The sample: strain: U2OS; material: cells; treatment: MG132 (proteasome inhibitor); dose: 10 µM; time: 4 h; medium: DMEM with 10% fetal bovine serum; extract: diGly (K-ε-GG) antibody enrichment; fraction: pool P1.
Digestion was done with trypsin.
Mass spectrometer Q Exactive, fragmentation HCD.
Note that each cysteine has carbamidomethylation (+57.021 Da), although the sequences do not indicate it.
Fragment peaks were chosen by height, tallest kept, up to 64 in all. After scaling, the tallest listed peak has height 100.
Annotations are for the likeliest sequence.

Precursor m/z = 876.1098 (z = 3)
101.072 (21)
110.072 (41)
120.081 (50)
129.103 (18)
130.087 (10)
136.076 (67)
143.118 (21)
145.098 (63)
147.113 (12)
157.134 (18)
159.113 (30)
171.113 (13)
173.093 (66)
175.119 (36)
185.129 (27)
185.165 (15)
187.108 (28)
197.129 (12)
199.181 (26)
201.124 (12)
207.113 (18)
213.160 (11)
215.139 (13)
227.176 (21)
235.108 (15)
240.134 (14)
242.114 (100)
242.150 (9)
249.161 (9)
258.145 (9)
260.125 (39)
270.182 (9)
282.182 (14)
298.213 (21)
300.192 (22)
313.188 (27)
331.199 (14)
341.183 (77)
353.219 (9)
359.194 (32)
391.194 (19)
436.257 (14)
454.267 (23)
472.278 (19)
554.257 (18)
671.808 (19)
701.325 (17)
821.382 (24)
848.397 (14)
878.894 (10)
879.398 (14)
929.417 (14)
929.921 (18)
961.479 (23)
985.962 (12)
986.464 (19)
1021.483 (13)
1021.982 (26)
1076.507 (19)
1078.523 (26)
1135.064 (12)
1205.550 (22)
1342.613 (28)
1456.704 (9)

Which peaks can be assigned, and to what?
175.119 is y1, 391.194 is y3, 554.257 is y4, 701.325 is y5, 848.397 is y6, 961.479 is y7, 1076.507 is y8, 1205.550 is y9, 1342.613 is y10, 671.808 is y10²⁺, 821.382 is y13²⁺, 878.894 is y14²⁺, 929.417 is y15²⁺, 985.962 is y16²⁺, 1021.483 is y17²⁺, 173.093 is b2, 260.125 is b3, 359.194 is b4, 472.278 is b5, 242.114 is b3-H2O, 341.183 is b4-H2O, 454.267 is b5-H2O, 145.098 is a2, 331.199 is a4, 157.134 is internal IA-CO, 159.113 is internal SV-CO, 185.129 is internal IA, 185.165 is internal VI-CO, 187.108 is internal SV, 197.129 is internal LT-H2O, 199.181 is internal II-CO, 213.160 is internal VI, 215.139 is internal LT, 227.176 is internal II, 240.134 is internal ASV-H2O, 258.145 is internal ASV, 282.182 is internal SVI-H2O, 298.213 is internal IIA, 300.192 is internal SVI, 110.072 is immonium H, 120.081 is immonium F, 136.076 is immonium Y, 879.398 is y14²⁺ M+1, 929.921 is y15²⁺ M+1, 986.464 is y16²⁺ M+1, 1021.982 is y17²⁺ M+1

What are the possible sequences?
TASVIIALTDGELHEDLFFYSER
Assignment confidence: 99%